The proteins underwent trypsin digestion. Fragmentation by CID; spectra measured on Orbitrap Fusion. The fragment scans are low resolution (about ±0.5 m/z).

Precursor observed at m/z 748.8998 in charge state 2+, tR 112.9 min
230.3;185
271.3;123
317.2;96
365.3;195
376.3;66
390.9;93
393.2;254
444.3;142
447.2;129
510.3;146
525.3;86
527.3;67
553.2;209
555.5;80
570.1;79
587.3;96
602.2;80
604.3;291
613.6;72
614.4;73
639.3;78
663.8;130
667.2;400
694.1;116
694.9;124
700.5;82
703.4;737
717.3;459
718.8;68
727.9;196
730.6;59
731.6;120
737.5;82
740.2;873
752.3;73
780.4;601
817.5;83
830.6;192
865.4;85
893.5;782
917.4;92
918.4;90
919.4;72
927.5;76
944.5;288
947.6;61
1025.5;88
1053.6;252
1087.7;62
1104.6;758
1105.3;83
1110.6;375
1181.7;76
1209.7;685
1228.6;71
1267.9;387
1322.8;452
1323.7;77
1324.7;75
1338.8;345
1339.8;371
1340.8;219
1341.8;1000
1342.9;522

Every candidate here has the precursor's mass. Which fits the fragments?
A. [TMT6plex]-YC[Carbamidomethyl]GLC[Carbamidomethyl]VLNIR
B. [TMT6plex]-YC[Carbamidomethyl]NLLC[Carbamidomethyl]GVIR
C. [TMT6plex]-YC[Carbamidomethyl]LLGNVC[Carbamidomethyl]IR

B fits best. How many b and y ions match? 8 for A, 15 for B and 7 for C.

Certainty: high
Peak labels: {"y2-NH3": 271.3, "a1": 365.3, "b1": 393.2, "y4": 444.3, "a2": 525.3, "b2": 553.2, "y5-NH3": 587.3, "y5": 604.3, "a3": 639.3, "b3": 667.2, "y6-NH3": 700.5, "y6": 717.3, "precursor-H2O++": 740.2, "a4": 752.3, "b4": 780.4, "y7": 830.6, "b5": 893.5, "y8-NH3": 927.5, "y8": 944.5, "b6": 1053.6, "y9-NH3": 1087.7, "y9": 1104.6, "b7": 1110.6, "a8": 1181.7, "b8": 1209.7, "b9": 1322.8, "b9 isotope": 1323.7}